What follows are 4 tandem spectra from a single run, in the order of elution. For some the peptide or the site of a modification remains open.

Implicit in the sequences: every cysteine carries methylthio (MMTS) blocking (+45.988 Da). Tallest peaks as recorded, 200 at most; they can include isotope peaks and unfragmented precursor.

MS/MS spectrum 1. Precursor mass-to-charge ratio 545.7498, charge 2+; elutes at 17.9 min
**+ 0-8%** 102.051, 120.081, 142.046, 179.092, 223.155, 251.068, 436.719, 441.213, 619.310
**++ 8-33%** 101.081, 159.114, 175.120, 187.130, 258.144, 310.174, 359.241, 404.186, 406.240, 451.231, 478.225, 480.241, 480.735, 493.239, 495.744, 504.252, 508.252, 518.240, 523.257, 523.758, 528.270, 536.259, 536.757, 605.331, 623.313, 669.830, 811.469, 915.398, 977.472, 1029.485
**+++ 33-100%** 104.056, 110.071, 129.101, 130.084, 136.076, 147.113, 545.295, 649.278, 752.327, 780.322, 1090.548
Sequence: RTMEMMYK picked at isotope +1 (95%)
Intensity explained: 38%
Observed mass: 1089.485 Da (M+1 peak)
Residues whose order the peaks leave open: R1-E4
Ion assignments:
* 136.076 = immonium Y
* 780.322 = b6
* 649.278 = b5
* 129.101 = y1-H2O
* 752.327 = a6
* 147.113 = y1
* 104.056 = immonium M
* 130.084 = y1-NH3
* 518.240 = b4
* 310.174 = y2
* 441.213 = y3

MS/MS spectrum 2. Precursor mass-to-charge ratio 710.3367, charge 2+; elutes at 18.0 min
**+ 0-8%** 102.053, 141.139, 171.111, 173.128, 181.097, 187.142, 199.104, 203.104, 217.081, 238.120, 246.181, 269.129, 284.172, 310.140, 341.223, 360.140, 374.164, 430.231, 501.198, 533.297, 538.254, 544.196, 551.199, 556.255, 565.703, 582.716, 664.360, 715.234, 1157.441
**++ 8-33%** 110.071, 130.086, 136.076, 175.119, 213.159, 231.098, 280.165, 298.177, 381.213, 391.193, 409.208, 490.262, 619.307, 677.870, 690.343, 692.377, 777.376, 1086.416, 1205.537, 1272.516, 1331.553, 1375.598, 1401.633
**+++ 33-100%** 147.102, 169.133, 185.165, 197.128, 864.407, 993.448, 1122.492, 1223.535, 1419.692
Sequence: (+26)-VATEESSAEVTDR (65%); anything else (35%)
Observed mass: 1418.659 Da
Ion assignments:
* 1223.535 = y11
* 864.407 = y8
* 197.128 = b2
* 169.133 = a2
* 993.448 = y9
* 1122.492 = y10
* 777.376 = y7
* 175.119 = y1
* 280.165 = b3-H2O
* 298.177 = b3
* 490.262 = y4
* 690.343 = y6
* 409.208 = b4-H2O
* 231.098 = int. TE
* 619.307 = y5
* 1205.537 = y11-H2O
* 391.193 = y3
* 556.255 = b5
* 538.254 = b5-H2O
* 203.104 = int. TE-CO
* 360.140 = int. TEE
* 374.164 = y3-NH3
* 217.081 = int. ES

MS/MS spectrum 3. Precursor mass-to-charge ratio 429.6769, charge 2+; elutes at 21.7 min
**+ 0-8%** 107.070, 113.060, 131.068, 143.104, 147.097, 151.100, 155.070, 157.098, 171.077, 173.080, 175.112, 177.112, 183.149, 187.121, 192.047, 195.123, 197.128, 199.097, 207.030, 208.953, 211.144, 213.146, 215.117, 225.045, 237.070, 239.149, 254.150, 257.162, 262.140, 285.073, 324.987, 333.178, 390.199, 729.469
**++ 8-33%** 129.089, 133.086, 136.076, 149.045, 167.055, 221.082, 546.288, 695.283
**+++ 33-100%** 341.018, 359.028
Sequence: YCGVGADK (85%); anything else (15%)
Intensity explained: 17%
Observed mass: 857.339 Da
Residues whose order the peaks leave open: G3-V4, D7-K8
Ion assignments:
* 136.076 = immonium Y
* 695.283 = y7
* 546.288 = y6
* 390.199 = y4
* 285.073 = a2
* 262.140 = y2
* 333.178 = y3

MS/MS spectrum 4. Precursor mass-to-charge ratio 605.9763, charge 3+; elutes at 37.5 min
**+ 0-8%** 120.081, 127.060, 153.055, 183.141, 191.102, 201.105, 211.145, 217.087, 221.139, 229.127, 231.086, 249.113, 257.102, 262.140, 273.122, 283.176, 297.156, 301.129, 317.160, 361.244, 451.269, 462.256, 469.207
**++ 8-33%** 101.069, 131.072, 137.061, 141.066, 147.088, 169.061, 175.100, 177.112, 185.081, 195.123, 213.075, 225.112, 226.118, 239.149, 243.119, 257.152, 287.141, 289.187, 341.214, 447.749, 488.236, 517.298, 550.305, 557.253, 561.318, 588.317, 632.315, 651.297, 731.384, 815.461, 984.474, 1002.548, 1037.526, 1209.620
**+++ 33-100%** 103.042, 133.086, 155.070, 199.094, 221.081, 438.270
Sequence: KFGGNQVVAVYYPEDK picked at isotope +2 (65%); anything else (35%)
Observed mass: 1814.907 Da (M+2 peak)
Ion assignments:
* 488.236 = y4
* 632.315 = b6
* 731.384 = b7
* 984.474 = y8
* 651.297 = y5
* 262.140 = y2
* 120.081 = immonium F

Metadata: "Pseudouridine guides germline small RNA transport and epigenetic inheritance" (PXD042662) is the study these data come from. Sample: Arabidopsis thaliana. The study asks whether pseudouridine marks inherited germline small RNAs in Arabidopsis and mouse. This proteomics part immunoprecipitates GFP-tagged NHP2, a cofactor of the pseudouridine synthase DKC1, from Arabidopsis plants and compares it with control immunoprecipitations from wild-type Col-0 plants to find interacting proteins such as Argonautes. The sample: extract: anti-GFP immunoprecipitation. Proteins were proteolysed with trypsin. The instrument used was Orbitrap Exploris 480.